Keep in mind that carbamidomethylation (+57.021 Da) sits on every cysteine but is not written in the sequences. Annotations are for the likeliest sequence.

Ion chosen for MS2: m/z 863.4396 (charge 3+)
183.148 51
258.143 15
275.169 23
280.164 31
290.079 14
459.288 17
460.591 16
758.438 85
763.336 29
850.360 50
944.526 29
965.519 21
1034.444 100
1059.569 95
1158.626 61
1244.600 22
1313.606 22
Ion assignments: 275.169 [y3 +GAK]; 459.288 [y5 +AL]; 758.438 [y8 +AID]; 944.526 [y10 +SV]; 1059.569 [y11 +D]; 1158.626 [y12 +V]; 763.336 [b6]; 850.360 [b7 +S]; 1034.444 [b9 +PS]; 1244.600 [b11 +PL]; 258.143 [y3-NH3]; 1313.606 [b12-H2O]
Candidates, best first:
1) RSENFESPSPLSVVDSVAIDALGAK (90%)
Chemical formula: C112H182N30O40
Backbone bonds with an ion: 10 of 24
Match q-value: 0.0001
Precursor neutral mass: 2587.297 Da

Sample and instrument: Proteins were proteolysed with trypsin. The mass spectrometer was Q Exactive.